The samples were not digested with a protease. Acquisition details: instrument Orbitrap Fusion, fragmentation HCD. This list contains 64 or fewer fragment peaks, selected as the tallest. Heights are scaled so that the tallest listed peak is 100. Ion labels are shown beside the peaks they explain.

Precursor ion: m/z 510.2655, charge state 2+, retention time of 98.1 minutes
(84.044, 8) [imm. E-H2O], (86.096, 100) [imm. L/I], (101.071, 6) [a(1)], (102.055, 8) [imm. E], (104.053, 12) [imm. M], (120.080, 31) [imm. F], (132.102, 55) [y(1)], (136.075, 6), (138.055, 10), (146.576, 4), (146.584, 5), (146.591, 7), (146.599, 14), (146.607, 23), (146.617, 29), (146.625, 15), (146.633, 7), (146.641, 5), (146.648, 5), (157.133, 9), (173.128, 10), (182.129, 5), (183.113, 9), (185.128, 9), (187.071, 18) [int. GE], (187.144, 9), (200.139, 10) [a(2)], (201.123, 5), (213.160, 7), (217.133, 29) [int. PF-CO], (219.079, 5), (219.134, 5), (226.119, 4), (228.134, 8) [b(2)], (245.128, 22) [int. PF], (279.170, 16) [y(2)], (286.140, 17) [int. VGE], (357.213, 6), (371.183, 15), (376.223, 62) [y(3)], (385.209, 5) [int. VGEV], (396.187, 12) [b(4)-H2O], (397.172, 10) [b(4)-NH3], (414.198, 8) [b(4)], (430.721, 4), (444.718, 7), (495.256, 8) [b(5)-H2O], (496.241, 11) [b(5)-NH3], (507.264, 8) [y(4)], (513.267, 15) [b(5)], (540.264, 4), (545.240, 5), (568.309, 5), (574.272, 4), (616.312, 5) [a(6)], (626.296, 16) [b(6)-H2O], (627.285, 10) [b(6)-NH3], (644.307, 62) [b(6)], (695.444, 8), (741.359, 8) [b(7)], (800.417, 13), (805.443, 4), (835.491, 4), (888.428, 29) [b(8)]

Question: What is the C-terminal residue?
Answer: L/I, that is, leucine or isoleucine.

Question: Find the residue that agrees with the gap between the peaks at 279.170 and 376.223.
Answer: The gap amounts to 97.053; the matching residue is proline (P) at residue mass 97.053.

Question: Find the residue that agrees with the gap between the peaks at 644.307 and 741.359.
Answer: Observed difference: 97.052. Matching residue: proline (P). Residue mass: 97.053.

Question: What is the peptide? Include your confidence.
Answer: QVGEVMPFI (prob. 0.99)

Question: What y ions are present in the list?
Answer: y1, y2, y3 and y4.

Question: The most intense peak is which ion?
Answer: The signal at m/z 86.096 is annotated imm. L/I: the immonium ion of leucine or isoleucine.

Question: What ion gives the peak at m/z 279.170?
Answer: Assignment for m/z 279.170: y(2), i.e. the last 2 residues (FI), charge 1+.

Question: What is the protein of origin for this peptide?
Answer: Exportin-1 (XPO1, O14980), residues 603 to 611.